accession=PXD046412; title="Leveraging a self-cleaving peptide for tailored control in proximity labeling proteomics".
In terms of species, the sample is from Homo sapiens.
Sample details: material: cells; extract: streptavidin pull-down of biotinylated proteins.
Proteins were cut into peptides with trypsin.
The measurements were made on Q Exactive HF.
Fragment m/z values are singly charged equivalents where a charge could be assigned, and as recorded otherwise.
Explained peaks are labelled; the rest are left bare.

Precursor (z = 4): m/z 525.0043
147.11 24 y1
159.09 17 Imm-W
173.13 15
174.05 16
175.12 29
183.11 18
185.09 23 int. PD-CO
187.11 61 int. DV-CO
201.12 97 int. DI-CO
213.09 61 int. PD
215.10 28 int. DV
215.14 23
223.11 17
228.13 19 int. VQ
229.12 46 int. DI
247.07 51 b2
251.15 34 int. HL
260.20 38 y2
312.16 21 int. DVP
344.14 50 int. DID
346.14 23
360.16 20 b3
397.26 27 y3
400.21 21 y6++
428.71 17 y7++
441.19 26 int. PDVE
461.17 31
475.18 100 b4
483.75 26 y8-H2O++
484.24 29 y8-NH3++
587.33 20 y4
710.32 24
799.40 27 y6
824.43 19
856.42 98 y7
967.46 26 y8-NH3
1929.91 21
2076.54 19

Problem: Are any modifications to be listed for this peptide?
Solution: Yes; oxidation to kynurenine on W15.

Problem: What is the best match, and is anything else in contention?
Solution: MDIDVPDVEVQGPDW[+3.9949]HLK
How sure: fairly confident

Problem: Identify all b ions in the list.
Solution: b2, b3 and b4.